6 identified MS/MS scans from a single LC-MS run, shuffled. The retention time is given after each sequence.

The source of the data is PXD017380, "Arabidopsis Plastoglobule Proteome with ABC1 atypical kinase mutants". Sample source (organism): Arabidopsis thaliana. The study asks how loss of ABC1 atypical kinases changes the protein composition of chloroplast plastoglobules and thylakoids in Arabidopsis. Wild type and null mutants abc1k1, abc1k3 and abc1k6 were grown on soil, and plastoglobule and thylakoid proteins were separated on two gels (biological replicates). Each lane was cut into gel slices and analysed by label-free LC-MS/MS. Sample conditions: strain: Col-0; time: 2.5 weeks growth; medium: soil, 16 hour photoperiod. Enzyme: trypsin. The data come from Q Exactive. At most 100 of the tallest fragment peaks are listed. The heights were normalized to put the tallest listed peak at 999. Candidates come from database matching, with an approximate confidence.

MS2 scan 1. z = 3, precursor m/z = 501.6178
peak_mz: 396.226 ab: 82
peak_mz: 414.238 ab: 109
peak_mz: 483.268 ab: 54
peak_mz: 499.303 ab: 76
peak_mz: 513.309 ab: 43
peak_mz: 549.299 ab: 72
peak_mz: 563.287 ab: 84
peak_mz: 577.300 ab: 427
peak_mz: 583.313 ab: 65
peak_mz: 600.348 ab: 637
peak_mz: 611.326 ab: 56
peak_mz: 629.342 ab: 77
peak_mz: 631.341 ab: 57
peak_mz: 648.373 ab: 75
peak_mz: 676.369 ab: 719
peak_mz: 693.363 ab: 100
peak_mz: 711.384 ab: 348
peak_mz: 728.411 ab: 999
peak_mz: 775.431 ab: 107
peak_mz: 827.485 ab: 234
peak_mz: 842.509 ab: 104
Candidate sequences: {"DGKLYVVQTRPQV": "99%"}
Peak identities: 396.226 b4-H2O; 414.238 b4; 483.268 int. QTRP; 499.303 y4; 577.300 b5; 583.313 y5-NH3; 600.348 y5; 629.342 b11++; 648.373 a6; 676.369 b6; 711.384 y6-NH3; 728.411 y6; 775.431 b7; 827.485 y7
Elution time: 29.2 minutes

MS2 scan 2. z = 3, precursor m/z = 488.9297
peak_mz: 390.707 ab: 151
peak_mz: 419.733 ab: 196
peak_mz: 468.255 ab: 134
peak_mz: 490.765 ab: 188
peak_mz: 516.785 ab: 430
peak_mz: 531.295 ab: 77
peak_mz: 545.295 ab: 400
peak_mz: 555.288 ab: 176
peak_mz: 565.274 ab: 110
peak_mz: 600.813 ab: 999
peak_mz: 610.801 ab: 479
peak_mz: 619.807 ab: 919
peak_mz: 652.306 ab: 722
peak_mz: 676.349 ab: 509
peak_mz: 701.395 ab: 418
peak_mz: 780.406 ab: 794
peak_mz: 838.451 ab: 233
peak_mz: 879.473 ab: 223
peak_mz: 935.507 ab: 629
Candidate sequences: {"LIEETVKSENFR": "99%"}
Peak identities: 390.707 y6++; 490.765 y8++; 555.288 y9++; 565.274 y4; 610.801 y10-H2O++; 619.807 y10++; 652.306 y5; 676.349 y11++; 780.406 y6; 879.473 y7
Elution time: 27.4 minutes

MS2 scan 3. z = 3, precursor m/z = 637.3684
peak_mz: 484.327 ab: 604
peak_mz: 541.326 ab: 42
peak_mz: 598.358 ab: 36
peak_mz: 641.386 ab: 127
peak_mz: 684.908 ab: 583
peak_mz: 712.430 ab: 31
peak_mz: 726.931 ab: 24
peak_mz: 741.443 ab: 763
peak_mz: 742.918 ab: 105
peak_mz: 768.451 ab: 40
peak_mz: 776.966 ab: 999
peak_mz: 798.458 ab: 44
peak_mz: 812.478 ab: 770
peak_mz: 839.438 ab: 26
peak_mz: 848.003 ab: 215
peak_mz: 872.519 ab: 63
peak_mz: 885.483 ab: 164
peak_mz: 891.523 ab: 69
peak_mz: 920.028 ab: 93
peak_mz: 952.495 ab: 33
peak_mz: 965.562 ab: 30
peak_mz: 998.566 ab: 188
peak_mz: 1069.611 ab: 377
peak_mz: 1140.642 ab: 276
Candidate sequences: {"AGSAAALSSLVNRLDPVLR": "99%"}
Peak identities: 484.327 y4; 541.326 y9++; 641.386 y11++; 684.908 y12++; 712.430 y6; 741.443 y13++; 768.451 y14-NH3++; 776.966 y14++; 812.478 y15++; 848.003 y16++; 891.523 y17++; 920.028 y18++; 965.562 y8-NH3
Elution time: 39.5 minutes

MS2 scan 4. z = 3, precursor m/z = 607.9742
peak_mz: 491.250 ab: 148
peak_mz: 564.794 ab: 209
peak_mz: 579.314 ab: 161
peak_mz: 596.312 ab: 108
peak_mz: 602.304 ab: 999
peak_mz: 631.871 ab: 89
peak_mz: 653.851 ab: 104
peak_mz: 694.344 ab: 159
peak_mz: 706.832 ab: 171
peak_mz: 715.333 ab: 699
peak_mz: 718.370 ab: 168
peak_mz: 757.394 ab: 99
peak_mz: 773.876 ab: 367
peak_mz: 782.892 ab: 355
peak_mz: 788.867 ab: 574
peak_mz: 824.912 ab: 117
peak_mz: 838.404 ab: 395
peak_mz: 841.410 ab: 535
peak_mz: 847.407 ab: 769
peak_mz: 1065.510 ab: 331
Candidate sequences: {"KEEEKISHFDGEFVK": "99%"}
Peak identities: 491.250 b8++; 564.794 b9++; 579.314 y5; 602.304 precursor-NH3+++; 653.851 y11++; 694.344 y6; 706.832 b12-NH3++; 715.333 b12++; 718.370 y12++; 757.394 b6; 773.876 y13-H2O++; 782.892 y13++; 788.867 b13++; 838.404 b14++; 841.410 y7; 847.407 y14++; 1065.510 y9
Elution time: 26.0 minutes

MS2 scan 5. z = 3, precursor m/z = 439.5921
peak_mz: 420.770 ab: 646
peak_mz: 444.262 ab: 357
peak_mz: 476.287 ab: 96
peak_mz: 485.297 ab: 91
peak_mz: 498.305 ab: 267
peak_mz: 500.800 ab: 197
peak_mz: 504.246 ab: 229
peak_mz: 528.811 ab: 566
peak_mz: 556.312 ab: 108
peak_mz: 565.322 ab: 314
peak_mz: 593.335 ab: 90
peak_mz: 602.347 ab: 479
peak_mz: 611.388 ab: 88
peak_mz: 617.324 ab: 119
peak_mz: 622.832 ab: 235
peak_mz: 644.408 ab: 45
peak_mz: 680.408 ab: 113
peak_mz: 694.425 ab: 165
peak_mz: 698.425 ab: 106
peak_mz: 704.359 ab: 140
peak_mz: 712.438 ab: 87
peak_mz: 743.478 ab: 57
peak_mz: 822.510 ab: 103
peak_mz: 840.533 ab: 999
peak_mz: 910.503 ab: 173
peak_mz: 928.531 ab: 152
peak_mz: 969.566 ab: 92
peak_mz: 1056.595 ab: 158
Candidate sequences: {"LFSEPVRLVEK": "99%"}
Peak identities: 420.770 y7++; 476.287 y8-H2O++; 485.297 y8++; 528.811 y9++; 593.335 y10-H2O++; 602.347 y10++; 644.408 y5; 694.425 int. PVRLVE; 743.478 y6; 822.510 y7-H2O; 840.533 y7; 969.566 y8; 1056.595 y9
Looks chimeric with: RVLELSLEEAR [z=3] - 498.305 b4; 504.246 y4; 611.388 b5; 617.324 y5; 698.425 b6; 704.359 y6
Elution time: 30.6 minutes

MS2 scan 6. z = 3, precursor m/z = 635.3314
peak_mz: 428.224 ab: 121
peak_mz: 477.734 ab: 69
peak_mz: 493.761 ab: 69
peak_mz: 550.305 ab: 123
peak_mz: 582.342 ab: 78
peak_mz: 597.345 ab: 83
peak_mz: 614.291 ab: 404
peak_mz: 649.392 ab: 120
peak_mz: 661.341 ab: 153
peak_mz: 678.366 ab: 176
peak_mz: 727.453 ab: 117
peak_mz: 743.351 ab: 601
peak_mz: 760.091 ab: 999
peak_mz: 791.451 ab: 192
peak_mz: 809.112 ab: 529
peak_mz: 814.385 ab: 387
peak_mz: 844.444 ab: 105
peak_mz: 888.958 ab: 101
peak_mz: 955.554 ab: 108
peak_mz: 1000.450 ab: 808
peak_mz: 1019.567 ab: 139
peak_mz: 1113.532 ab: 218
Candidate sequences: {"RGDVWEAADLIQQM[Oxidation]KK": "99%"}
Peak identities: 428.224 b4; 550.305 y4; 661.341 y5-NH3; 678.366 y5; 727.453 y6-CH4SO; 743.351 b6; 791.451 y6; 814.385 b7; 1000.450 b9; 1019.567 y8; 1113.532 b10
Elution time: 31.5 minutes